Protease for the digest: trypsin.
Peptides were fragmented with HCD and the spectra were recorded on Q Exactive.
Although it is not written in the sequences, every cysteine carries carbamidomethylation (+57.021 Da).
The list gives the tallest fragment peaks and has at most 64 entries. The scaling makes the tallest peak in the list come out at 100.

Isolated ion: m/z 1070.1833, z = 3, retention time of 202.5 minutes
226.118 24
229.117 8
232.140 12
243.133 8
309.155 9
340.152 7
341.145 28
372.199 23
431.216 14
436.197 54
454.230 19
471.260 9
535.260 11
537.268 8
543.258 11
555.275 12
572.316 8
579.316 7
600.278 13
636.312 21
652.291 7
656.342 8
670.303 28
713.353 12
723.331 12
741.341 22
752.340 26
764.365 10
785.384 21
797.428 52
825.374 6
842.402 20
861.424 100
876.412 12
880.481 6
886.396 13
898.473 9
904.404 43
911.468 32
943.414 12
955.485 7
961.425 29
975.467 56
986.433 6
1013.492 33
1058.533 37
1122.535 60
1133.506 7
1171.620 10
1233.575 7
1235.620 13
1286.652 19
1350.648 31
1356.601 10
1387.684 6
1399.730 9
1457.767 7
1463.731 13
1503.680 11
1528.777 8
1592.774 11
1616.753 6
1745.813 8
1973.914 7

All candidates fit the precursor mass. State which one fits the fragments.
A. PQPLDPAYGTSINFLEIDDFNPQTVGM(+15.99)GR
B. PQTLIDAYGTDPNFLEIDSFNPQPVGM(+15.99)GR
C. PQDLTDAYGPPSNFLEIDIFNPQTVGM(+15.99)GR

Result: C, PQDLTDAYGPPSNFLEIDIFNPQTVGM(+15.99)GR. The number of matched b and y ions is 10 for A, 4 for B and 26 for C.

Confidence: high
Identified fragments: 226.118 [b2], 229.117 [int DL], 232.140 [y2], 243.133 [int LE], 341.145 [b3], 372.199 [y4-CH4SO], 431.216 [y8++], 436.197 [y4], 454.230 [b4], 535.260 [y5], 537.268 [b5-H2O], 543.258 [int PPSNF], 555.275 [b5], 572.316 [y6-CH4SO], 636.312 [y6], 652.291 [b6-H2O], 656.342 [int PPSNFL], 670.303 [b6], 723.331 [b7-H2O], 741.341 [b7], 764.365 [y7], 797.428 [y8-CH4SO], 861.424 [y8], 876.412 [a8], 886.396 [b8-H2O], 904.404 [b8], 911.468 [y9-CH4SO], 943.414 [b9-H2O], 961.425 [b9], 975.467 [y9], 1058.533 [y10-CH4SO], 1122.535 [y10], 1171.620 [y11-CH4SO], 1235.620 [y11], 1286.652 [y12-CH4SO], 1350.648 [y12], 1356.601 [b13], 1399.730 [y13-CH4SO], 1463.731 [y13], 1503.680 [b14], 1528.777 [y14-CH4SO], 1592.774 [y14], 1616.753 [b15], 1745.813 [b16], 1973.914 [b18]